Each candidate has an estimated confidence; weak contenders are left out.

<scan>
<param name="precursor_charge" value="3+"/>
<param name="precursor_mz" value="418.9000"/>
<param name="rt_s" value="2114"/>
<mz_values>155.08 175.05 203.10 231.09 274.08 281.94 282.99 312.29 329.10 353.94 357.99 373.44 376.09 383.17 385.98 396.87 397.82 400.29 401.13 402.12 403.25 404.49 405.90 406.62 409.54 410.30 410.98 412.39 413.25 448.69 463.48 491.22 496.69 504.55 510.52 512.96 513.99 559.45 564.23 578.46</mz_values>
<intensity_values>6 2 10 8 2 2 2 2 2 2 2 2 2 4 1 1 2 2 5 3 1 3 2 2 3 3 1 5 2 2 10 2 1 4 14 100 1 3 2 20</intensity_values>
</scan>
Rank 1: VMVMSHLGRPK [near certain]
Chemical formula: C54H95N17O13S2
Theoretical neutral mass: 1253.6737 Da
Precursor error: +3.6 ppm
Share of listed intensity explained: 60%
Bond coverage: 3 of 10
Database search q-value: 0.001
Protein match: Phosphoglycerate kinase (pgk, A0A1E7YWR9)
Location: 55-65
Species: Acidithiobacillus caldus
Order taken from the database: M4-K11
Fragment assignments:
463.48 → y8^2
512.96 → y9^2
578.46 → y10^2
231.09 → b2
203.10 → a2

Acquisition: The specimen is from Acidithiobacillus caldus. Sample conditions: strain: DSM 8584; genome: GCF_000175575.2; setting: axenic continuous culture, 38 °C; medium: Mackintosh basal salt medium with 5 mM potassium tetrathionate, pH 2.0. Peptides were generated by digestion with trypsin. The instrument in this experiment was LTQ Orbitrap Elite; ions were fragmented by CID. Expect fragment mass errors of up to 0.5 m/z.